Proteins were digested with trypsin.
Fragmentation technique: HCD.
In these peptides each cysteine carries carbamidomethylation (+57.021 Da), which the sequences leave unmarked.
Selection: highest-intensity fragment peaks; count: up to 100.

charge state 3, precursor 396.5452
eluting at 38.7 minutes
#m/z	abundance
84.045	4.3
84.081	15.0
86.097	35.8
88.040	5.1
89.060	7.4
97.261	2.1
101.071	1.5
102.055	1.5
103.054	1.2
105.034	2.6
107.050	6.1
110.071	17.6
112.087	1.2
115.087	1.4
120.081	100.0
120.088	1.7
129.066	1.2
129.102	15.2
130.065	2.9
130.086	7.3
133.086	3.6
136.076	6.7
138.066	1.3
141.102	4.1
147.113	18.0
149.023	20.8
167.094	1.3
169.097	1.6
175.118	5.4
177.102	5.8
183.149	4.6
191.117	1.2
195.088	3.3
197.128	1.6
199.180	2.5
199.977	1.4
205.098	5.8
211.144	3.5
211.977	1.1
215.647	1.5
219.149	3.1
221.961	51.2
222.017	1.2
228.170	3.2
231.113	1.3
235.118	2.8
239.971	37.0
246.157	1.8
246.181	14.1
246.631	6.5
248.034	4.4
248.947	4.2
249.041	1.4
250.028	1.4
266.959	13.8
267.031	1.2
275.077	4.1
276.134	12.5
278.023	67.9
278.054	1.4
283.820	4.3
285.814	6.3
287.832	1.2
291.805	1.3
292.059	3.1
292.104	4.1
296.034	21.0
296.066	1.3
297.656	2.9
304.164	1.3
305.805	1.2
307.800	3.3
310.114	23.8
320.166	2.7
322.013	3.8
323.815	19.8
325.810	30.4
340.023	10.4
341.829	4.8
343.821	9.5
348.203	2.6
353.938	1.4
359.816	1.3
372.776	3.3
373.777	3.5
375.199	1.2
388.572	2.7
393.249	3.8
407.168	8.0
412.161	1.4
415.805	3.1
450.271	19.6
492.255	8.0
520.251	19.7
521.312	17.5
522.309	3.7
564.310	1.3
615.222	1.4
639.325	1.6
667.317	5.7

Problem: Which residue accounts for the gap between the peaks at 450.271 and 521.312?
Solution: The two peaks differ by 71.041; this matches alanine (A), residue mass 71.037.

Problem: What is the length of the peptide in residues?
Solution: 11 residues in total.

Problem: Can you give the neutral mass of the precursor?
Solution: 1186.614 Da = 3 × (m/z − 1.00728).

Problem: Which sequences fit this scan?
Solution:
1) DGHPLFAGFVK [99%]

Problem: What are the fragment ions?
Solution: 84.081 (Imm-K-NH3) | 86.097 (Imm-L/I) | 88.040 (a(1)) | 110.071 (Imm-H) | 120.081 (Imm-F) | 129.102 (y(1)-H2O) | 130.086 (y(1)-NH3) | 147.113 (y(1)) | 197.128 (y(3)^2) | 228.170 (y(2)-H2O) | 246.181 (y(2)) | 276.134 (internal-FAG) | 292.104 (b(3)-H2O) | 304.164 (internal-GFV) | 310.114 (b(3)) | 348.203 (internal-HPL) | 375.199 (internal-AGFV) | 393.249 (y(3)) | 407.168 (b(4)) | 450.271 (y(4)) | 492.255 (a(5)) | 520.251 (b(5)) | 521.312 (y(5)) | 639.325 (a(6)) | 667.317 (b(6))

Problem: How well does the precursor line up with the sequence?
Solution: m/z calculated: 396.5451. Resulting error: +0.2 ppm.

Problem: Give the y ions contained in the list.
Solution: y1, y2, y3, y4 and y5.

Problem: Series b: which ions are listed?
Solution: b3, b4, b5 and b6.